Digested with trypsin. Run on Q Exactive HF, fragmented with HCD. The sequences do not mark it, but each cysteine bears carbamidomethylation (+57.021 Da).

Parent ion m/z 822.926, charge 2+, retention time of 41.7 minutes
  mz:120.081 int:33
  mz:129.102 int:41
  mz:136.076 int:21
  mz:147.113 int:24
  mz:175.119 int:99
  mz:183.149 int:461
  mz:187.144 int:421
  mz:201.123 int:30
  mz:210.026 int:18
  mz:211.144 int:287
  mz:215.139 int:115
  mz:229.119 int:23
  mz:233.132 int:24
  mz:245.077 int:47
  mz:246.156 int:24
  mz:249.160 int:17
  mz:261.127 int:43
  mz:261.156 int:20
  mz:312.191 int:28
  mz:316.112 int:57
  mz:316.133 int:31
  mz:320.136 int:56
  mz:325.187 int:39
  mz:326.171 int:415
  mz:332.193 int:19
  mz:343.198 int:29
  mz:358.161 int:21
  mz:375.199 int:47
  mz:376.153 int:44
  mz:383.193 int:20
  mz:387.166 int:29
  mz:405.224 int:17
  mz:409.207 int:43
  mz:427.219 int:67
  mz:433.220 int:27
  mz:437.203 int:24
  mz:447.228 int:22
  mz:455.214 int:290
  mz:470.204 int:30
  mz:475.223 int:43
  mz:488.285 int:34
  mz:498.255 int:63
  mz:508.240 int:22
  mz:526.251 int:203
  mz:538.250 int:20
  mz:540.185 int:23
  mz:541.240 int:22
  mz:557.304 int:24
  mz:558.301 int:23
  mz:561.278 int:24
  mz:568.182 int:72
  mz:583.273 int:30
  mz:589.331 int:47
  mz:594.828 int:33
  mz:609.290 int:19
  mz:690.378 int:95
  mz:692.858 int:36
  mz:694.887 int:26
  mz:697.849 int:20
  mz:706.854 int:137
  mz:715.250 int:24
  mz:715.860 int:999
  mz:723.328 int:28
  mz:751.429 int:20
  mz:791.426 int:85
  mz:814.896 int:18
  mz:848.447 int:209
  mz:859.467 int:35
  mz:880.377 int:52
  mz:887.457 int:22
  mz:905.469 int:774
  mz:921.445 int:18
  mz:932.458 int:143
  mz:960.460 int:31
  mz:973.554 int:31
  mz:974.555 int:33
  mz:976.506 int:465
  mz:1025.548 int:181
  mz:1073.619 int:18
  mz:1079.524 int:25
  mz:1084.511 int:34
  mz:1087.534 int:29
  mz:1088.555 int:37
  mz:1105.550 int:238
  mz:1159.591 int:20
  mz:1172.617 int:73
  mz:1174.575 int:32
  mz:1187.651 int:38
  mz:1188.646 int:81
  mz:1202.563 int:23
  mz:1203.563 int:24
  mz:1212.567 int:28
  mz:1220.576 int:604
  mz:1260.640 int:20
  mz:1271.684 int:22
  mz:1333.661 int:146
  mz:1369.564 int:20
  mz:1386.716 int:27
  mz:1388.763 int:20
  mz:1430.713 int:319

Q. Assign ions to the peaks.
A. 175.12 is y1 +R, 246.16 is y2 +A, 375.20 is y3 +T(+27.99), 488.29 is y4 +L, 589.33 is y5 +T, 690.38 is y6 +T, 791.43 is y7 +T, 848.45 is y8 +G, 905.47 is y9 +G, 976.51 is y10 +A, 1105.55 is y11 +E, 1220.58 is y12 +D, 1333.66 is y13 +L, 1430.71 is y14 +P, 715.86 is y14 2+, 215.14 is b2 +TI, 312.19 is b3 +P, 887.46 is y9-H2O, 1087.53 is y11-H2O, 1202.56 is y12-H2O, 706.85 is y14-H2O 2+, 187.14 is a2, 183.15 is int. IP-CO, 201.12 is int. LD-CO, 211.14 is int. IP, 229.12 is int. LD, 245.08 is int. DE, 316.11 is int. DEA, 326.17 is int. PLD, 358.16 is int. LDE, 455.21 is int. PLDE, 526.25 is int. PLDEA, 583.27 is int. PLDEAG, 1203.56 is y12-H2O M+1

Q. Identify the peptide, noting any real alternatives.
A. TIPLDEAGGTTTLT(+27.99)AR [probable]